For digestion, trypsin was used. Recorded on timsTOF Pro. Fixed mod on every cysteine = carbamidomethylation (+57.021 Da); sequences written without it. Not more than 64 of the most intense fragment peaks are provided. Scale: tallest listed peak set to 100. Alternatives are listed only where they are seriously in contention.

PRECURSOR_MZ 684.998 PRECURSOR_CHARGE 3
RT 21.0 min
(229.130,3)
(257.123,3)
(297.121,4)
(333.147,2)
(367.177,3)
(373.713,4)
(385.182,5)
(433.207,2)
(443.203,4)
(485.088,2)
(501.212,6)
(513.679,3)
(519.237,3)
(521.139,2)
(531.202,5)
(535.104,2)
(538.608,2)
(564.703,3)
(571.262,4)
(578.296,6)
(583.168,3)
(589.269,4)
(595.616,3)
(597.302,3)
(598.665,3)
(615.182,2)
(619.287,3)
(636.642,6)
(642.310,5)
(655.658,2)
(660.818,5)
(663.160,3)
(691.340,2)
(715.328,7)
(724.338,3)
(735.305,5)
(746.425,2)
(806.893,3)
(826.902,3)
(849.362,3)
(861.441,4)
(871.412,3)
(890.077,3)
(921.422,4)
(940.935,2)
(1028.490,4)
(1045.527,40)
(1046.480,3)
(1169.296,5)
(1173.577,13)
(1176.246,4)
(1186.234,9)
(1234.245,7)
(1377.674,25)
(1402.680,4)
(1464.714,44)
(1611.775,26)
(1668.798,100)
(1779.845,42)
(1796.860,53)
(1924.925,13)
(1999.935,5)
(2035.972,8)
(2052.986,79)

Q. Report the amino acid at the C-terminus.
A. Arginine [R].

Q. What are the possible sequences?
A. GAGAQGFSGFQPSDAKEKDR [0.99]

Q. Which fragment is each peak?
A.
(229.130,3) [a4]
(257.123,3) [b4]
(297.121,4) [unassigned]
(333.147,2) [unassigned]
(367.177,3) [b5-H2O]
(373.713,4) [y6 2+]
(385.182,5) [b5]
(433.207,2) [unassigned]
(443.203,4) [unassigned]
(485.088,2) [unassigned]
(501.212,6) [unassigned]
(513.679,3) [unassigned]
(519.237,3) [unassigned]
(521.139,2) [unassigned]
(531.202,5) [unassigned]
(535.104,2) [unassigned]
(538.608,2) [unassigned]
(564.703,3) [unassigned]
(571.262,4) [b7-H2O]
(578.296,6) [y10-H2O 2+]
(583.168,3) [unassigned]
(589.269,4) [b7]
(595.616,3) [unassigned]
(597.302,3) [unassigned]
(598.665,3) [unassigned]
(615.182,2) [unassigned]
(619.287,3) [unassigned]
(636.642,6) [unassigned]
(642.310,5) [y18 3+]
(655.658,2) [unassigned]
(660.818,5) [y11 2+]
(663.160,3) [unassigned]
(691.340,2) [unassigned]
(715.328,7) [b9-H2O]
(724.338,3) [y13-NH3 2+]
(735.305,5) [unassigned]
(746.425,2) [y6]
(806.893,3) [unassigned]
(826.902,3) [unassigned]
(849.362,3) [unassigned]
(861.441,4) [y7]
(871.412,3) [unassigned]
(890.077,3) [unassigned]
(921.422,4) [unassigned]
(940.935,2) [unassigned]
(1028.490,4) [y9-NH3]
(1045.527,40) [y9]
(1046.480,3) [unassigned]
(1169.296,5) [unassigned]
(1173.577,13) [y10]
(1176.246,4) [unassigned]
(1186.234,9) [unassigned]
(1234.245,7) [unassigned]
(1377.674,25) [y12]
(1402.680,4) [unassigned]
(1464.714,44) [y13]
(1611.775,26) [y14]
(1668.798,100) [y15]
(1779.845,42) [y16-NH3]
(1796.860,53) [y16]
(1924.925,13) [y18]
(1999.935,5) [unassigned]
(2035.972,8) [unassigned]
(2052.986,79) [unassigned]